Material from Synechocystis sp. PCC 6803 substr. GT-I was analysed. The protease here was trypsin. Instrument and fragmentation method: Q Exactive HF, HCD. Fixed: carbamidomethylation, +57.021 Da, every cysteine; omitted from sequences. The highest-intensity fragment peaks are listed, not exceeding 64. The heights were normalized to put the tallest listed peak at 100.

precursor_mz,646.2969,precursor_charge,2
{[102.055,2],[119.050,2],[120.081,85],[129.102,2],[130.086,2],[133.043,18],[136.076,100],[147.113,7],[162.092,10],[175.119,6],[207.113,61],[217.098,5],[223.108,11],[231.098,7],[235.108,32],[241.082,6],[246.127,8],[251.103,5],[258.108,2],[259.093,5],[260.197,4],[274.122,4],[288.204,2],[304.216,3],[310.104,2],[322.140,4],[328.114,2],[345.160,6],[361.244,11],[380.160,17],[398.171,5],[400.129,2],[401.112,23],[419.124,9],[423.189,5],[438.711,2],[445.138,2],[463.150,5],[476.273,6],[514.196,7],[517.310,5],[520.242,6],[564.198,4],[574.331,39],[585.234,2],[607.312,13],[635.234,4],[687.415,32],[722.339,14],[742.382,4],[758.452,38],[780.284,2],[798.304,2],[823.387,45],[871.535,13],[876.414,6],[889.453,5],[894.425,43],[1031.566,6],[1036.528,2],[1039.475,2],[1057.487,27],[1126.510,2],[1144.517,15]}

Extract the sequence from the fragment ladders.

Precursor m/z = 646.2969, charge = 2+, neutral mass = 1290.579 Da.

From a start of water plus a proton (19.018), the y ions read from the C-terminal end:
y1 147.113: +128.095 = K
y2 260.197: +113.084 = L/I
y3 361.244: +101.047 = T
y4 476.273: +115.029 = D
y5 607.312: +131.039 = M
y6 722.339: +115.027 = D
y7 823.387: +101.048 = T
y8 894.425: +71.038 = A
y9 1057.487: +163.062 = Y
y10 1144.517: +87.030 = S
Gap between the last y ion and the whole peptide (MH+): 147.07 = F

Here is the b series, read from the N-terminus and starting from a proton (1.007):
b2 235.108: +234.101 = possibly A + Y, or F + S, or H + P
b3 398.171: +163.063 = Y

matched_peptide = FSYATDMDTIK; calculated_mass = 1290.580 Da. The mass differences alone cannot distinguish L from I.

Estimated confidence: very strong
Ions assigned:
mz,ion
147.113,y1
260.197,y2
361.244,y3
476.273,y4
607.312,y5
722.339,y6
823.387,y7
894.425,y8
1057.487,y9
1144.517,y10
235.108,b2
398.171,b3
129.102,y1-18
130.086,y1-17
876.414,y8-18
438.711,y8-18^2+
1039.475,y9-18
520.242,y9-18^2+
1126.510,y10-18
217.098,b2-18
380.160,b3-18
207.113,a2
223.108,int(SY-28)
251.103,int(SY)
322.140,int(SYA)
423.189,int(SYAT)
463.150,int(TDMD)
120.081,F immonium
136.076,Y immonium